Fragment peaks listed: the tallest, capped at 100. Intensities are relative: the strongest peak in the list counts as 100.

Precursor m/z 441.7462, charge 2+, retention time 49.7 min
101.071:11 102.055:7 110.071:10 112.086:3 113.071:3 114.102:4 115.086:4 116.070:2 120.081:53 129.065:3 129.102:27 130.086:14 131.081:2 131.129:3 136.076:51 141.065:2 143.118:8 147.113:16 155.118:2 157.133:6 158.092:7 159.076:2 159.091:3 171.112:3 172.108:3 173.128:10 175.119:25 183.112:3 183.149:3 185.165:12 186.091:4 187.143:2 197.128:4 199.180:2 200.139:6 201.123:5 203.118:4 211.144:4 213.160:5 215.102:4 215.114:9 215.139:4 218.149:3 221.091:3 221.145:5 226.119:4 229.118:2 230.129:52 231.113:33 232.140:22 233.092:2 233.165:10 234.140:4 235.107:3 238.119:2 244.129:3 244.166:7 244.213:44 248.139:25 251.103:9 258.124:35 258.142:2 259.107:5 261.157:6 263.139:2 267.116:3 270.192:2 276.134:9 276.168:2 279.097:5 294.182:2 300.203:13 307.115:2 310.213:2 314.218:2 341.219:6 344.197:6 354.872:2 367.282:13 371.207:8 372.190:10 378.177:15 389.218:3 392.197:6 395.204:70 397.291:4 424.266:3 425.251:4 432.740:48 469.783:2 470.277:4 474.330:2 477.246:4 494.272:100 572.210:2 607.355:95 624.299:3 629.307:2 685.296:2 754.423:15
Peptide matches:
1. QFIVYGR [near certain]
Intensity explained: 58%; Backbone bonds with an ion: 6 of 6; Species: Entamoeba histolytica; Residues whose order the peaks leave open: none
Peak annotations: a1 at 101.071 | imm. R-NH3 at 112.086 | imm. F at 120.081 | imm. Y at 136.076 | y1-NH3 at 158.092 | y1 at 175.119 | int(IV-CO) at 185.165 | int(IV) at 213.160 | y2-NH3 at 215.114 | int(YG) at 221.091 | y2 at 232.140 | a2 at 248.139 | b2-H2O at 258.124 | b2-NH3 at 259.107 | int(VY) at 263.139 | b2 at 276.134 | b3-H2O at 371.207 | b3-NH3 at 372.190 | y3-NH3 at 378.177 | b3 at 389.218 | y3 at 395.204 | prec-H2O++ at 432.740 | b4-H2O at 470.277 | y4-NH3 at 477.246 | y4 at 494.272 | y5 at 607.355 | y6 at 754.423

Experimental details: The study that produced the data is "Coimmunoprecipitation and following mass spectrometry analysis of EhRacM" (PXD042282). Source organism: Entamoeba histolytica HM-1:IMSS. Conditions of this sample: strain: HM-1:IMSS; material: trophozoites; genotype: empty vector (pEhEx-HA mock); treatment: DSP crosslinking; medium: BIS medium; extract: anti-HA co-immunoprecipitation eluate. The digesting enzyme was trypsin. What were the spectra measured on? Orbitrap Fusion Lumos.